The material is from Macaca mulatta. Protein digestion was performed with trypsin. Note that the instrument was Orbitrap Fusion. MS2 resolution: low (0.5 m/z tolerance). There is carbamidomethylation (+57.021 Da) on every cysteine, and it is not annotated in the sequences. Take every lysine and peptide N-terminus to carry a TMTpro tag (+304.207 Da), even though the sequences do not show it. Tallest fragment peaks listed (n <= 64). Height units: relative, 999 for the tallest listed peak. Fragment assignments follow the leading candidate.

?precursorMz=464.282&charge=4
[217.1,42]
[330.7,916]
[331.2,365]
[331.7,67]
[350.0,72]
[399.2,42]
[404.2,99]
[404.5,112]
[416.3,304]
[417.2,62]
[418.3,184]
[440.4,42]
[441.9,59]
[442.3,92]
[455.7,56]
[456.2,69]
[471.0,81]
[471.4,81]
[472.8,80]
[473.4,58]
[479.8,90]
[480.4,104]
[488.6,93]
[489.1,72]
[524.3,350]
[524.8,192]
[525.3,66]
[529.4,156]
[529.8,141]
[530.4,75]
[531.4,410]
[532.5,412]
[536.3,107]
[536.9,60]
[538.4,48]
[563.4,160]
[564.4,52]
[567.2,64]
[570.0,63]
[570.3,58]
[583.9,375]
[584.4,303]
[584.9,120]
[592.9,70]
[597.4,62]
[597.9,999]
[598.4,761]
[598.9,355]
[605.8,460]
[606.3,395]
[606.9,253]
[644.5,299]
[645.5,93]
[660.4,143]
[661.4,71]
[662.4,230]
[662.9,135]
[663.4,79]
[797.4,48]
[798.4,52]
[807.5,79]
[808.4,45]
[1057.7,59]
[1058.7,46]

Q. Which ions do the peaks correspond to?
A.
y3 +LQR 416.3
y4 +F 563.4
y5 +P 660.4
y5²⁺ 330.7
y6 +H 797.4
y7²⁺ +L 455.7
y8²⁺ +H 524.3
y9²⁺ +Y 605.8
y10²⁺ +L 662.4
y10³⁺ 442.3
y11³⁺ +L 479.8
b1 +L 418.3
b2 +L 531.4
b3 +L 644.5
b4 +Y 807.5
b5²⁺ +H 472.8
b6 +L 1057.7
b6²⁺ 529.4
b7²⁺ +H 597.9
y9³⁺ or b4²⁺ 404.2
y3 isotope 417.2
y4 isotope 564.4
b3 isotope 645.5
y5 isotope 661.4
b4 isotope 808.4
b6 isotope 1058.7

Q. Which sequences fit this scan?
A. LLLYHLHPFLQR, 0.99

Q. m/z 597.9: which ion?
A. The peak at m/z 597.9 belongs to b7²⁺, i.e. the first 7 residues (LLLYHLH), charge 2+.

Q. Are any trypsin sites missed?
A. The peptide contains none.

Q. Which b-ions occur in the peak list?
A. b1, b2, b3, b4, b5, b6 and b7.

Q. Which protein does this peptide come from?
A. Beta-1,4-galactosyltransferase (B4GALT3, F6WU79), residues 140 to 151.